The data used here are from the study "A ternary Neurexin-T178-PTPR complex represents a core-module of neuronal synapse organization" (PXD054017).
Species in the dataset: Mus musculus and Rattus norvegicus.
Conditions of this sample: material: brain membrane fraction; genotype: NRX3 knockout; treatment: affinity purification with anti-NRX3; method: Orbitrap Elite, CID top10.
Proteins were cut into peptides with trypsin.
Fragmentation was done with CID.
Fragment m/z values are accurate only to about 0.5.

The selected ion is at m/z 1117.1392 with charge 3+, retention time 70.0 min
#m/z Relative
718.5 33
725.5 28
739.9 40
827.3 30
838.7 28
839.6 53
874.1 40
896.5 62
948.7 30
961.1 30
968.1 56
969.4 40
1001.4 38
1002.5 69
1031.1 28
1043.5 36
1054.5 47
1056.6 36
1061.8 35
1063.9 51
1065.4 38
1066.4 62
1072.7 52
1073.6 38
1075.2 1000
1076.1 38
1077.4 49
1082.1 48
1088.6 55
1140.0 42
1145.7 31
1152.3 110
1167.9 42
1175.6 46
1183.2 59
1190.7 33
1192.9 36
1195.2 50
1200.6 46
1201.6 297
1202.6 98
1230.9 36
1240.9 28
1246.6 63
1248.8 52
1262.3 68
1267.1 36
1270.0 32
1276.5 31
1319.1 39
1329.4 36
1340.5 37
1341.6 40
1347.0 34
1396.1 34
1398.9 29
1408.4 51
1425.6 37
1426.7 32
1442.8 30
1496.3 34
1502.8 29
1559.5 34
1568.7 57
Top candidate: ELQALDSEDAEPNFDEDGQDEYNELHMPV
How sure: 90%
Monoisotopic mass: 3348.3888 Da | Precursor error: +2.1 ppm | Cleavages seen: 6 of 28 | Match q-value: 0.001 | Precursor neutral mass: 3348.396 Da | Stretches of unproven order: E1-D9, P12-Q19, D20-E21, Y22-N23, E24-V29
Annotated peaks:
y18++: 1075.2
b11: 1201.6
b11 13C: 1202.6
y8: 1002.5
y10: 1246.6
b10: 1072.7
b10-H2O: 1054.5
b9: 1001.4
b10 13C: 1073.6
y6: 725.5